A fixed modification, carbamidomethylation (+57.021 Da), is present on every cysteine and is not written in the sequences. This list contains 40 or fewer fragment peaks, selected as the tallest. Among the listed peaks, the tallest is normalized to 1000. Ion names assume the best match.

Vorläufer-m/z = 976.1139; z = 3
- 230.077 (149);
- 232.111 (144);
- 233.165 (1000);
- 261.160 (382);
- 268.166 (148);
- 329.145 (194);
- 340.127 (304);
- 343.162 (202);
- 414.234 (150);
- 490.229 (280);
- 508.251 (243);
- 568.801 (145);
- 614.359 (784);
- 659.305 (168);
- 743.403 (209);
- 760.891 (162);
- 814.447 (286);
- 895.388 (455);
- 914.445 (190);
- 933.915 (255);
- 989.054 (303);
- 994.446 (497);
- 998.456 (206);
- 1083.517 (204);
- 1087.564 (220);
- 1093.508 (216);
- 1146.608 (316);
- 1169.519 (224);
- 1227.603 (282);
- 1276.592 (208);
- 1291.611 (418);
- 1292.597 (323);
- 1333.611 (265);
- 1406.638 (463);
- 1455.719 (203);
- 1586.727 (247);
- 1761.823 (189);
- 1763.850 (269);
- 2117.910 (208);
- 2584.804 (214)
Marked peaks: 614.359 is y5; 743.403 is y6; 814.447 is y7; 1087.564 is y9; 1291.611 is y11; 1406.638 is y12; 933.915 is y16^2; 998.456 is y17^2; 1169.519 is y20^2; 1333.611 is y23^2; 261.160 is b2; 490.229 is b4; 1276.592 is b11; 1455.719 is y13-CH4SO; 1761.823 is y15-H2O; 233.165 is a2; 230.077 is int ND; 329.145 is int NDV; 343.162 is int IND
Assignment: FINDVENVESEMLDGM(ox)CLAEPDKVR (99%)
Mods: oxidation on M16 | Elemental formula: C122H196N32O45S3 | Theoretical neutral mass: 2925.3194 Da | Mass error: +0.1 ppm | Explained intensity: 54% | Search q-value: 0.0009 | Measured neutral mass: 2925.320 Da | Residues the ladder does not order: F1-I2, N3-D4, E6-V8, S10-E11, M12-L13, G15-M16, C17-L18, P21-R25

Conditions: Species listed for the study: Anaerostipes caccae and Pseudoramibacter alactolyticus. Sample conditions: material: cells; time: mid-exponential phase. The proteins were cleaved with trypsin. Setup: Q Exactive, HCD.